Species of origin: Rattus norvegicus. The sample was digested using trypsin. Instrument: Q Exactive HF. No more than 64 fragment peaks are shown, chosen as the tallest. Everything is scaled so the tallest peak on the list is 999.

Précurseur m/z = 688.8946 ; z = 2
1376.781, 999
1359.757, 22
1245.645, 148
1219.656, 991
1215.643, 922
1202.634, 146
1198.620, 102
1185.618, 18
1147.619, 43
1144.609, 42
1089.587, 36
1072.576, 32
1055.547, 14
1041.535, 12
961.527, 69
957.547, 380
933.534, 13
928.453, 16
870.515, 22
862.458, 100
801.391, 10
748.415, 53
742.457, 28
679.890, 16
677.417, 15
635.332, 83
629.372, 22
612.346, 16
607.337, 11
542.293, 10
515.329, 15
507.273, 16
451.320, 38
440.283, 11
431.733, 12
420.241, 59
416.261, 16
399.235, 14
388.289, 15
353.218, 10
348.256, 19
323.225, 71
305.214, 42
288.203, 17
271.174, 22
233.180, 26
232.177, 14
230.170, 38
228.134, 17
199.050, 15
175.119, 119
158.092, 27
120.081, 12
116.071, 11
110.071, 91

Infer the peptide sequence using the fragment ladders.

Precursor at m/z 688.8946 and 2+, hence neutral mass 1375.775 Da.

Reading from the C-terminal end, the y series starts at water plus a proton (19.018):
y1 175.119: +156.101 = R
y2 288.203: +113.084 = L/I
y3 416.261: +128.058 = Q
y4 515.329: +99.068 = V
y5 629.372: +114.043 = N
y6 742.457: +113.085 = L/I
y7 870.515: +128.058 = Q
y8 957.547: +87.032 = S
Interval from the last y ion to the full peptide (MH+): 419.23 = D with the terminal +304.21

b ladder as read from the N-terminus, with a proton (1.007) as the base:
b1 420.241: +419.234 = D with the terminal +304.21
b2 507.273: +87.032 = S
b3 635.332: +128.059 = Q
b4 748.415: +113.083 = L/I
b5 862.458: +114.043 = N
b6 961.527: +99.069 = V
b7 1089.587: +128.060 = Q
From the end of the b ladder to the whole peptide (MH+, less water): 269.18 = perhaps L/I + R (order unknown)

(+304.21)-DSQLNVQLR, calculated mass 1375.774 Da, is the peptide that was matched. Telling L from I takes more than these masses.

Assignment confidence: confident, 99%
Peak identities:
  158.09 y1-17
  175.12 y1
  271.17 y2-17
  288.20 y2
  305.21 cleaved tag
  399.24 y3-17
  416.26 y3
  420.24 b1
  507.27 b2
  515.33 y4
  607.34 a3
  612.35 y5-17
  629.37 y5
  635.33 b3
  679.89 p-18(2+)
  742.46 y6
  748.42 b4
  862.46 b5
  870.52 y7
  933.53 a6
  957.55 y8
  961.53 b6
  1089.59 b7
  1376.78 p